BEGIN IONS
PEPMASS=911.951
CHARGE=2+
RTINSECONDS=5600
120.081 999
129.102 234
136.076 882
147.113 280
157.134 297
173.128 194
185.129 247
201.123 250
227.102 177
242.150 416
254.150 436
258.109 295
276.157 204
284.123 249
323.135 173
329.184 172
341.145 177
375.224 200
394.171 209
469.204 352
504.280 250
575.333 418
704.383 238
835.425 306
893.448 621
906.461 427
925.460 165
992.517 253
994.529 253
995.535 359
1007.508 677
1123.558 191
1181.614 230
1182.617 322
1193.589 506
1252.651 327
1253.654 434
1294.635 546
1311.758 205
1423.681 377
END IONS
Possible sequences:
1) ASIQETWTAMESLVEK, confident
Calculated monoisotopic mass: 1821.8819 Da | Share of listed intensity explained: 34% | Protein match: D-xylose reductase (xyl1, A0ABP0CP68) | Position in protein: 144-159 | Order taken from the database: A1-Q4, E11-L13
Fragment annotation:
  129.102 y1-H2O
  147.113 y1
  254.150 b3-H2O
  276.157 y2
  329.184 int(SIQ)
  375.224 y3
  704.383 y6
  835.425 y7
  906.461 y8
  1007.508 y9
  1193.589 y10
  1294.635 y11
  1423.681 y12

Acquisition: The sample derives from Sporothrix sp. EVs lyophilized, bead-lysed in 8 M urea, reduced (DTT), alkylated (iodoacetamide), trypsin-digested, stage-tip desalted; nanoLC C18 90-min gradient on Orbitrap Exploris 480, DDA with HCD. The enzyme used for digestion was trypsin. Spectra were recorded on Orbitrap Exploris 480 using HCD fragmentation.